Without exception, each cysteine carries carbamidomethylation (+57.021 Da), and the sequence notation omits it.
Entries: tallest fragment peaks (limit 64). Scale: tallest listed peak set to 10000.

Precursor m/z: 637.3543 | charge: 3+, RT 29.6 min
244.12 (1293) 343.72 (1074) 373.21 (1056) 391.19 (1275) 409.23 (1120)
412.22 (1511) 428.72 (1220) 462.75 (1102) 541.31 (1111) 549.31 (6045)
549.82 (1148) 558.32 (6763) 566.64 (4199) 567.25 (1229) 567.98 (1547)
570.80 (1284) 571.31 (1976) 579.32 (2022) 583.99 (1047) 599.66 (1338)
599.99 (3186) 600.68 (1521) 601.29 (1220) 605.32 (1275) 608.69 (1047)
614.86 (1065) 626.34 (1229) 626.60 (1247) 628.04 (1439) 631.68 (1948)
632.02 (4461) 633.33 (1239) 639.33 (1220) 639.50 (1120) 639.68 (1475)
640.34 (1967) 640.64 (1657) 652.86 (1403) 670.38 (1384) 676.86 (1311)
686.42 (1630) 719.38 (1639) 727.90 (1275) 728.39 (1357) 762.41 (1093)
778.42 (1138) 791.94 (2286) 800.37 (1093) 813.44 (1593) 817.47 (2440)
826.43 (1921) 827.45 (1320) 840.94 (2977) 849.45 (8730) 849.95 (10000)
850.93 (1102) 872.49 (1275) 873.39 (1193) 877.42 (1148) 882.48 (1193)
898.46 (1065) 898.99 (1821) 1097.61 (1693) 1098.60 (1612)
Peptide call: LVDKDNKPQWKPNSLK (0.99)
Mods: none | Chemical formula: C86H140N24O25 | Theoretical neutral mass: 1909.0421 Da | Mass error: -0.6 ppm | Intensity explained: 52% | Backbone bonds with an ion: 10 of 15
Peak identities: y6^2+ (343.72) | int(PNSL) (412.22) | y5-17 (541.31) | y9^2+ (549.31) | y5 (558.32) | y14^3+ (566.64) | b5 (571.31) | y15^3+ (599.66) | p-17^3+ (631.68) | y11^2+ (670.38) | b11^2+ (676.86) | y6 (686.42) | y12-17^2+ (719.38) | y12^2+ (727.90) | y13^2+ (791.94) | b7 (813.44) | y14-17^2+ (840.94) | y14^2+ (849.45) | y14^2+ isotope (849.95) | y7 (872.49) | b15^2+ (882.48) | y15^2+ (898.99) | y9 (1097.61)

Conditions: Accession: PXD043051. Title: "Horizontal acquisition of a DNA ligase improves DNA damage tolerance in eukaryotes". Species of origin: Adineta vaga. Conditions of this sample: material: whole animal soluble protein extract. For digestion, trypsin was used. Instrument used: timsTOF Pro.